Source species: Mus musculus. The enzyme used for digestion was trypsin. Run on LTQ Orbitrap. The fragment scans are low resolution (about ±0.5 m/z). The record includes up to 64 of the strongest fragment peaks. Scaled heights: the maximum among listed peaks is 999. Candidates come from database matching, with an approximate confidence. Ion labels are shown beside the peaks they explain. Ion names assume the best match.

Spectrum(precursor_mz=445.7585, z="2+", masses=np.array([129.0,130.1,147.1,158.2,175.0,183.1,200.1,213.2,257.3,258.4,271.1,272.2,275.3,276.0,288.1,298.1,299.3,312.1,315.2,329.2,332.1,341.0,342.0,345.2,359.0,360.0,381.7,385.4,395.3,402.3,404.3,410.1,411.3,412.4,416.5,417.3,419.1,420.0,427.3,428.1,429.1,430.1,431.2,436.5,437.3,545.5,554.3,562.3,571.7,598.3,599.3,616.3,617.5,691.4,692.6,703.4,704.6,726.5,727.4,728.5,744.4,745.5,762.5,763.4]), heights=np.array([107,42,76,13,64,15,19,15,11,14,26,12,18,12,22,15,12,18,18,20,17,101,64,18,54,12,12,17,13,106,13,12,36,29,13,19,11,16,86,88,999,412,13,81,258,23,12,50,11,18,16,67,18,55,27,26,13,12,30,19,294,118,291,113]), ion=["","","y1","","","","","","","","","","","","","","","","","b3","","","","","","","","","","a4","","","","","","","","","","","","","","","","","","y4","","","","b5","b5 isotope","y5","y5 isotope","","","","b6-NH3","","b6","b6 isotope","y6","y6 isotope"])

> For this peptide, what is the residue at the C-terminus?
K (lysine).

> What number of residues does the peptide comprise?
Residue count: 7.

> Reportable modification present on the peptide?
The answer is no.

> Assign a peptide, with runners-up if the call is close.
KAETWKK [high]

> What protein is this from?
Serine/threonine-protein kinase 38-like (Stk38l, Q7TSE6), residues 268 to 274.

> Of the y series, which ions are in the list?
y1, y4, y5 and y6.